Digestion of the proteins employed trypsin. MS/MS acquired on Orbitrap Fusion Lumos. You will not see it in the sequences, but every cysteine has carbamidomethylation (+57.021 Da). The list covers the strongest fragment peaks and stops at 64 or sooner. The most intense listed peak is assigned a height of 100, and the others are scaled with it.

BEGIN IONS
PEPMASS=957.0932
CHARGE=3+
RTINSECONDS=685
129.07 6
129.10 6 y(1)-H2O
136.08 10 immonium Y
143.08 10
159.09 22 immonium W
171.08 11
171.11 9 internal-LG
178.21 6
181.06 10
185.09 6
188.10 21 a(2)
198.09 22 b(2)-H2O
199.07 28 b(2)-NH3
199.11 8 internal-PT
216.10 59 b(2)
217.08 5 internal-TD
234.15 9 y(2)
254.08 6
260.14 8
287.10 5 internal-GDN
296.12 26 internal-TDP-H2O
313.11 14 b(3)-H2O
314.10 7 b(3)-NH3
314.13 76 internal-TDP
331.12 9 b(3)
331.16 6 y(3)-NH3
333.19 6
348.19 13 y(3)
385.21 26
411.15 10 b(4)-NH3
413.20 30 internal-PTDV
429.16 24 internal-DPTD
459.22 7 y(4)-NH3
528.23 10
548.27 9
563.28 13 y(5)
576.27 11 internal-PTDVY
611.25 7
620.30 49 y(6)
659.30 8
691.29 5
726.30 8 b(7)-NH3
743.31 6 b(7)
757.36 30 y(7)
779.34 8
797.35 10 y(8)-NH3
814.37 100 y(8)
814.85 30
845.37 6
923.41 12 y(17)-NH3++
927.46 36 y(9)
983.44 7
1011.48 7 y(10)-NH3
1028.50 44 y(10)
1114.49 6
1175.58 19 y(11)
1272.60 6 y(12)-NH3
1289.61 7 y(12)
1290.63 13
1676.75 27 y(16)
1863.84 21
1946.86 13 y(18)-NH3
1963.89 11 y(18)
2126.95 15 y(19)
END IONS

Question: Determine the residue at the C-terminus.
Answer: K (lysine).

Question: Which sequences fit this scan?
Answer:
* NTDPTDVYTWGDNTNFTLGHGSQNSK, 99%